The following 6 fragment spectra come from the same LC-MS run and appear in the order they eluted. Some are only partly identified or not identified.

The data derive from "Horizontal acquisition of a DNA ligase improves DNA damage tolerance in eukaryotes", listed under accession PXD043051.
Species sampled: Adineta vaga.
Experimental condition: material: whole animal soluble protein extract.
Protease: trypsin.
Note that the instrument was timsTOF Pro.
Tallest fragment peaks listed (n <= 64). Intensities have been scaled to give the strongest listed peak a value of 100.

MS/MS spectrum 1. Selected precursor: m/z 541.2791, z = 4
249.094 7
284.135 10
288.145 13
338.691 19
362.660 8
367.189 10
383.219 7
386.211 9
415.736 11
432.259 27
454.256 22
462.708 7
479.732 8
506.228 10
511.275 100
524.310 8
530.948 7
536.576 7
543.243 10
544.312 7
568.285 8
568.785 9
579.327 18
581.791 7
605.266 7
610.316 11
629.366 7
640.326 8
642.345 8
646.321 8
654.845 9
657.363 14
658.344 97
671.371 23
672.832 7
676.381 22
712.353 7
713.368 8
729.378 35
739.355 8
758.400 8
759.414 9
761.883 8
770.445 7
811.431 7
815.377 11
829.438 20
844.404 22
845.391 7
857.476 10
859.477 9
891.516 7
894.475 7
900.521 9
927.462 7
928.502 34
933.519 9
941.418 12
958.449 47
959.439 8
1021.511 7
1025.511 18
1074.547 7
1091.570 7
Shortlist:
1. ASLSK[Carbamidomethyl]LGDVYINDAFGAAHR (more likely than not)
Precursor neutral mass: 2161.087 Da
Labelled peaks: 383.219 is y3, 454.256 is y4, 511.275 is y5, 658.344 is y6, 729.378 is y7, 844.404 is y8, 958.449 is y9, 479.732 is y9^2, 544.312 is b5, 829.438 is b8, 928.502 is b9, 1091.570 is b10, 712.353 is y7-NH3, 941.418 is y9-NH3, 811.431 is b8-H2O, 1074.547 is b10-NH3, 900.521 is a9, 506.228 is internal-YIND

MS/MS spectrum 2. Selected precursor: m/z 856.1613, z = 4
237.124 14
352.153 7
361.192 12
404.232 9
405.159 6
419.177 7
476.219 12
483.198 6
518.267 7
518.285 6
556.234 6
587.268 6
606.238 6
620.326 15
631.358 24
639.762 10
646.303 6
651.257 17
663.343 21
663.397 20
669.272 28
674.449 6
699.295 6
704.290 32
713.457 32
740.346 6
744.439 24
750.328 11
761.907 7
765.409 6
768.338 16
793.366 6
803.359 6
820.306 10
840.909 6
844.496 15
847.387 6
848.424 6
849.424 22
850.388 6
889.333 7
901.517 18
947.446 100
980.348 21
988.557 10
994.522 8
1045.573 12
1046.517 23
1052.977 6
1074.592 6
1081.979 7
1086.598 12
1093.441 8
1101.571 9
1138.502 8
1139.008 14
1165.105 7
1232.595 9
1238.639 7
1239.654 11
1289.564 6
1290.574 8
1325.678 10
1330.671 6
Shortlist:
1. KEAESC[Carbamidomethyl]DC[Carbamidomethyl]LQGFQLTHSLGGGTGSGMGT[Dehydrated]LLISK (less likely)
2. KEAESC[Carbamidomethyl]DC[Carbamidomethyl]LQGFQLTHSLGGGTGSGMGTLLIS[Dehydrated]K (less likely)
The peaks do not settle the modification site.
Precursor neutral mass: 3420.616 Da
Labelled peaks (best match): 713.457 is y7, 844.496 is y8, 901.517 is y9, 988.557 is y10, 1045.573 is y11, 1165.105 is y24^2, 820.306 is b7, 980.348 is b8, 1093.441 is b9, 639.762 is b11^2, 1052.977 is b18^2, 740.346 is b20^3, 1138.502 is b21^2, 1289.564 is b25^2, 704.290 is b12-H2O^2, 1139.008 is b21^2 iso1

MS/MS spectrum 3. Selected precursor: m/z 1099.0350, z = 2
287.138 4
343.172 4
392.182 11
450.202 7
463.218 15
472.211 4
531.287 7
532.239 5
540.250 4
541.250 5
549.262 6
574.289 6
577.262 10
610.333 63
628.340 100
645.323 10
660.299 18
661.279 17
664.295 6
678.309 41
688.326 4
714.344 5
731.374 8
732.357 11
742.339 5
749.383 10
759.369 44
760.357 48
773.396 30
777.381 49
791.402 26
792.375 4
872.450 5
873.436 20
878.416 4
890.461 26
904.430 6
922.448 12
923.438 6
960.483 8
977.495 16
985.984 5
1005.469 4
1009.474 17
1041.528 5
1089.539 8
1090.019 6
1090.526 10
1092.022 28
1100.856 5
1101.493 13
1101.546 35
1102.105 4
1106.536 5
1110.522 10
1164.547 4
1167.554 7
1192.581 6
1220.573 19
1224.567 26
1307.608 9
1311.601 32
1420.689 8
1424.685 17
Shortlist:
1. DLYANTVLSGGTT[Dehydrated]MYPGIADR (more likely than not)
2. DLYANTVLSGGTTMYPGIAD[Dehydrated]R (less likely)
3. DLYANTVLSGGT[Dehydrated]TMYPGIADR (less likely)
The peaks do not settle the modification site.
Precursor neutral mass: 2196.055 Da
Labelled peaks (best match): 531.287 is y5, 628.340 is y6, 791.402 is y7, 922.448 is y8, 1005.469 is y9, 1106.536 is y10, 1220.573 is y12, 1307.608 is y13, 1420.689 is y14, 1041.528 is y20^2, 392.182 is b3, 463.218 is b4, 577.262 is b5, 678.309 is b6, 777.381 is b7, 890.461 is b8, 977.495 is b9, 1192.581 is b12, 343.172 is y3-H2O, 610.333 is y6-H2O, 773.396 is y7-H2O, 904.430 is y8-H2O, 660.299 is b6-H2O, 661.279 is b6-NH3, 759.369 is b7-H2O, 760.357 is b7-NH3, 872.450 is b8-H2O, 873.436 is b8-NH3, 960.483 is b9-NH3, 749.383 is a7, 1090.019 is prec-H2O^2, 1090.526 is prec-NH3^2, 287.138 is internal-ANT

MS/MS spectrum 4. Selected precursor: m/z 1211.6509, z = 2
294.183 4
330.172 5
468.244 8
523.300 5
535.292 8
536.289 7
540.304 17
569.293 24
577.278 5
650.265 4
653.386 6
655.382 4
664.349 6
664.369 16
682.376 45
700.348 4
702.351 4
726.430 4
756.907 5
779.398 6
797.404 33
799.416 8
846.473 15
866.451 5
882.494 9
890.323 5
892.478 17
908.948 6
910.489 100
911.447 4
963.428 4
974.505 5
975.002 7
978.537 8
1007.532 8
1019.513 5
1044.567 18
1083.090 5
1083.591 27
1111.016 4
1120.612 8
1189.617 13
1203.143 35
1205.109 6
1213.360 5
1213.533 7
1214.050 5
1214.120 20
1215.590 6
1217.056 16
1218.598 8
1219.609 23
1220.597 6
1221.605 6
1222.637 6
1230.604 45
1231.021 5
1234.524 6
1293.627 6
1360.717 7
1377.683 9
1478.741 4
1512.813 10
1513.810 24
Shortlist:
1. AGEPLTIDLPIN[Deamidated]GSPTPVITWTK with an M+1 precursor (more likely than not)
2. AGEPLTIDLPINGSPTPVITWTK with an M+2 precursor (less likely)
Either deamidation, or the instrument picked a heavier isotope.
Precursor neutral mass: 2421.287 Da (M+1 peak)
Labelled peaks (best match): 535.292 is y4, 468.244 is b5, 569.293 is b6, 682.376 is b7, 797.404 is b8, 910.489 is b9, 1007.532 is b10, 1120.612 is b11, 664.369 is b7-H2O, 779.398 is b8-H2O, 892.478 is b9-H2O, 882.494 is a9, 540.304 is internal-PLTID, 653.386 is internal-PLTIDL

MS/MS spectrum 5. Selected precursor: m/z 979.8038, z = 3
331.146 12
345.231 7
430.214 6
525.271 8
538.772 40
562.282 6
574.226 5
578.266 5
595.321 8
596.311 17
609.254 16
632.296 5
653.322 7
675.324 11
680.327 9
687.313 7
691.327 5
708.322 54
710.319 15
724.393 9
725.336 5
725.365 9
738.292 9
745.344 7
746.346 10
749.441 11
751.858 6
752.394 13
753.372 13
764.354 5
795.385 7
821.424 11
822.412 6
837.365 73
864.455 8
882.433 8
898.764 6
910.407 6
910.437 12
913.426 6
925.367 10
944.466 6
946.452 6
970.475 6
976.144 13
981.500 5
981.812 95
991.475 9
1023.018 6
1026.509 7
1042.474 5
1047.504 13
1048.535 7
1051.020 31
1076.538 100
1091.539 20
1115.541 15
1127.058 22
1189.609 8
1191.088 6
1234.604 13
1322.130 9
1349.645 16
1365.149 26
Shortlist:
1. VC[Carbamidomethyl]AFMVEPIQGEAGVC[Propionamide]VPDDGYLAGIR (about even)
Precursor neutral mass: 2936.390 Da
Labelled peaks: 345.231 is y3, 749.441 is y7, 864.455 is y8, 1076.538 is y10, 538.772 is y10^2, 1349.645 is y12, 675.324 is y12^2, 753.372 is y14^2, 1051.020 is y20^2, 1115.541 is y21^2, 331.146 is b3, 609.254 is b5, 708.322 is b6, 837.365 is b7, 1047.504 is b9, 680.327 is a6, 430.214 is internal-GVC[Propionamide]V, 525.271 is internal-PIQGE

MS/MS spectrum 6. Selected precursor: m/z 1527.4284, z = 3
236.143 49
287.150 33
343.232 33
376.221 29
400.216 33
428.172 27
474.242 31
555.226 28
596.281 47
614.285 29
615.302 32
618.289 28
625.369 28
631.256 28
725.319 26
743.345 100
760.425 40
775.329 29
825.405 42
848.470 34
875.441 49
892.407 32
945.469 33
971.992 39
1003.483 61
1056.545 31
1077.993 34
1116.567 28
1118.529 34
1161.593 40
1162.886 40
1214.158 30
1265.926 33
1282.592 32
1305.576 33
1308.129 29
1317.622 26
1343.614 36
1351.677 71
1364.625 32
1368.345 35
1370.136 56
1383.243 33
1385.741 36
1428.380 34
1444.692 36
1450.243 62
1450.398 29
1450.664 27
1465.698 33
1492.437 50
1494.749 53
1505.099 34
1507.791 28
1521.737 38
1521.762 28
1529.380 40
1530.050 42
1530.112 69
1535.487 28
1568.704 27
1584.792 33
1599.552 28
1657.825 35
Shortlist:
1. EGIQWEFIDFGMDLQAC[Carbamidomethyl]IDLIEKPMGILSILEEEC[Carbamidomethyl]IVPK with an M+1 precursor (about even)
Precursor neutral mass: 4579.263 Da (M+1 peak)
Labelled peaks: 343.232 is y3, 1116.567 is y9, 1385.741 is y24^2, 1657.825 is y29^2, 614.285 is b5, 743.345 is b6, 1003.483 is b8, 1118.529 is b9, 1568.704 is b13, 596.281 is b5-H2O, 725.319 is b6-H2O, 1305.576 is b11-NH3